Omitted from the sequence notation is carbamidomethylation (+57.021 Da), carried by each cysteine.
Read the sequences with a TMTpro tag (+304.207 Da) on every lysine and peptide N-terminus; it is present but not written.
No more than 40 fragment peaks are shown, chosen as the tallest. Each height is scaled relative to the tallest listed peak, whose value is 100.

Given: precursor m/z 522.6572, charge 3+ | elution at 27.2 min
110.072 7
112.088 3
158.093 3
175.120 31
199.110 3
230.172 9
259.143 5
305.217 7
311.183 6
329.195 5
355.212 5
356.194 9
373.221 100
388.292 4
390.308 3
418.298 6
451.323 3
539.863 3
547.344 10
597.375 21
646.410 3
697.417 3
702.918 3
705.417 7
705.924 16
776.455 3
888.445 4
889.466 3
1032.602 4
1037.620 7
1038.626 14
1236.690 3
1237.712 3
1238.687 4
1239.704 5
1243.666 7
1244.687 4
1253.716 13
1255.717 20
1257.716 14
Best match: LEVKDPTR (firm)
Molecular formula: C57[13C]14H122N14[15N]4O20
Calculated monoisotopic mass: 1564.9434 Da
Precursor error: +4.1 ppm
Explained intensity: 56%
Bonds covered: 6 of 7
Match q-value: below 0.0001
From protein: Neurofascin (Nfasc, Q810U3)
Residues: 516-523
Organism: Mus musculus
Precursor neutral mass: 1564.950 Da
Residues the ladder does not order: P6-T7
Matched peaks: 175.12 (y1), 373.22 (y3), 418.30 (b1), 547.34 (b2), 646.41 (b3), 539.86 (b4^2), 597.38 (b5^2), 158.09 (y1-NH3), 259.14 (y2-NH3), 355.21 (y3-H2O), 356.19 (y3-NH3), 390.31 (a1), 199.11 (int. PT), 776.46 (int. EVKD), 112.09 (imm R-NH3), 305.22 (tag ion)

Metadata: Source species: Mus musculus. Recorded for this sample: material: medial prefrontal cortex. Digestion of the proteins employed trypsin. MS/MS acquired on Orbitrap Fusion Lumos.